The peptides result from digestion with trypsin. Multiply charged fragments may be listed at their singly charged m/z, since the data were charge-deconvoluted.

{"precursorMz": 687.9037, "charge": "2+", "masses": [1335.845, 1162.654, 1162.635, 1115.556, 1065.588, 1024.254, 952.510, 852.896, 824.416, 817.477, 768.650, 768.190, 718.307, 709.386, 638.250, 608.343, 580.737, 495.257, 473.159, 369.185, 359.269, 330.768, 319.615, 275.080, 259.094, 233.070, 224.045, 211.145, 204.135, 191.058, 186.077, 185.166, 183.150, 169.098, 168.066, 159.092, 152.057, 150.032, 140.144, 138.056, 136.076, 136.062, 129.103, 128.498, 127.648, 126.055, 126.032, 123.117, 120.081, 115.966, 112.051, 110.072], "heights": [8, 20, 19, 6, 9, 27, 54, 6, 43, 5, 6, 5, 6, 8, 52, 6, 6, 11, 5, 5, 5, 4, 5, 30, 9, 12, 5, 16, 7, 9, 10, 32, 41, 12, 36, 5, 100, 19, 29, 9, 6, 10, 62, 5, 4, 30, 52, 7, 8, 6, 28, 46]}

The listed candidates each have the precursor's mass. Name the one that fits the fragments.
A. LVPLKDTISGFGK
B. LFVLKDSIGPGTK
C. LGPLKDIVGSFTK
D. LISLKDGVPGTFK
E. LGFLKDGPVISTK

A (LVPLKDTISGFGK). Counting the matched b and y ions gives 8 for A, 0 for B, 0 for C, 0 for D and 0 for E.

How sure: 99%
Explained peaks:
120.081 → Imm-F
129.103 → y1-18
185.166 → a2
204.135 → y2
495.257 → y5
608.343 → y6
709.386 → y7
824.416 → y8
952.510 → y9
1065.588 → y10
1162.654 → y11